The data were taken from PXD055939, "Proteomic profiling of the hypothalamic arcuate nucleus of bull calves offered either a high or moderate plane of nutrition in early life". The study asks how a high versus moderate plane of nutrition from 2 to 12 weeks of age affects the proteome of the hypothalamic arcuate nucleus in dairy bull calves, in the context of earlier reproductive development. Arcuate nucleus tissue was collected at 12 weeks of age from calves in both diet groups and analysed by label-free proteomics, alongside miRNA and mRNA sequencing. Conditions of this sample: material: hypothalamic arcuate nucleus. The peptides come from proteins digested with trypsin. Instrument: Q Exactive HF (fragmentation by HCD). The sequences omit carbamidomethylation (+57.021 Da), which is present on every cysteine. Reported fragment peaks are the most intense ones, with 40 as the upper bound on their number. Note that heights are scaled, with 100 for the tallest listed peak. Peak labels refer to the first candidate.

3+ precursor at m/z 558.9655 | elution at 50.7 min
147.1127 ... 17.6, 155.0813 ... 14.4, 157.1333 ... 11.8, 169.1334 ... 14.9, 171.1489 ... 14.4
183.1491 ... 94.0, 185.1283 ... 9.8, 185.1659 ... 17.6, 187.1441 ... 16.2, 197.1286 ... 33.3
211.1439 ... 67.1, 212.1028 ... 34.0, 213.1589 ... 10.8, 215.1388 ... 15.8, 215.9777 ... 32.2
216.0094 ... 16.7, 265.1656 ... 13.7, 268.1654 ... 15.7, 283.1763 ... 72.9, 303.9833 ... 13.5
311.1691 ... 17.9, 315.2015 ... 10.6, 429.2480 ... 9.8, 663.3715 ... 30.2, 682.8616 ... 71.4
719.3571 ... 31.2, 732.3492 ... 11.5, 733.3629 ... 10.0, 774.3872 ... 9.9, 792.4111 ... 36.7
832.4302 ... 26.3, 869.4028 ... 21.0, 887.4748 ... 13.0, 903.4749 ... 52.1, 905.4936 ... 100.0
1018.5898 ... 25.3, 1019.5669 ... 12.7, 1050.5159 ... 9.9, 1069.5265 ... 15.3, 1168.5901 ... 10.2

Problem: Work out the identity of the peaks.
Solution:
y1 +K 147.1127
y3 +PA 315.2015
y4 +N 429.2480
y7 +STD 732.3492
y8 +H 869.4028
y10 +SL 1069.5265
y11 +V 1168.5901
y13++ +PV 682.8616
b2 +GP 155.0813
b3 +G 212.1028
b4 +V 311.1691
a4 283.1763

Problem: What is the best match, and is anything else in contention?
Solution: GPGVPVVSLHSTDNPAK
Assignment confidence: 0.99
Next best: none

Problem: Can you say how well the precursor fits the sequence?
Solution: Calculated m/z 558.9652 implies an error of +0.6 ppm.

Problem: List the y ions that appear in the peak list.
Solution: y1, y3, y4, y7, y8, y10, y11 and y13.